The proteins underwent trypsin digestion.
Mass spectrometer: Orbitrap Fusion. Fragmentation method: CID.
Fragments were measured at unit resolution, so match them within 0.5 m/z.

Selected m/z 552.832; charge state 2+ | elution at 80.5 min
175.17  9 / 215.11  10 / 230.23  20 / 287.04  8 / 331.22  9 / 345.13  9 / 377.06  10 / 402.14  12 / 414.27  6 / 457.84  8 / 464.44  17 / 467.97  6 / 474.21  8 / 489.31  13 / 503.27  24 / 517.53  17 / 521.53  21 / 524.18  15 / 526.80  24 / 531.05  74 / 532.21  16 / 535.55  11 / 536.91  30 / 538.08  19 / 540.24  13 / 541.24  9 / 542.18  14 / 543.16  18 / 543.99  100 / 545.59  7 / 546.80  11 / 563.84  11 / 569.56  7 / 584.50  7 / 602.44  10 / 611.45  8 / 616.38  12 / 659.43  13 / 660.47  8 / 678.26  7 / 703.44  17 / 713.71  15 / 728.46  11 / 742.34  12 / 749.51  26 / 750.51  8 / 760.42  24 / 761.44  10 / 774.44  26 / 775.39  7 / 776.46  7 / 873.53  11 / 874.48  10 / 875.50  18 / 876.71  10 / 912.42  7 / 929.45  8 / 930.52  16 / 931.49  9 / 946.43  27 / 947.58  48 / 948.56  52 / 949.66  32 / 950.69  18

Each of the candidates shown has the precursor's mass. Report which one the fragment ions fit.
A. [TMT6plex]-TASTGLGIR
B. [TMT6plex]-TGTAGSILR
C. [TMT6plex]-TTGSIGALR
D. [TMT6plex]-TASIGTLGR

D. The counts of b and y ions that match are 11 for A, 7 for B, 6 for C and 14 for D.

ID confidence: very strong, 99%
Assignments:
  175.17 y1
  215.11 y2-NH3
  331.22 b1
  345.13 y3
  402.14 b2
  489.31 b3
  503.27 y5
  543.99 precursor-H2O 2+
  602.44 b4
  616.38 y6
  659.43 b5
  703.44 y7
  742.34 b6-H2O
  760.42 b6
  761.44 b6 isotope
  774.44 y8
  775.39 y8 isotope
  873.53 b7
  912.42 b8-H2O
  930.52 b8
  931.49 b8 isotope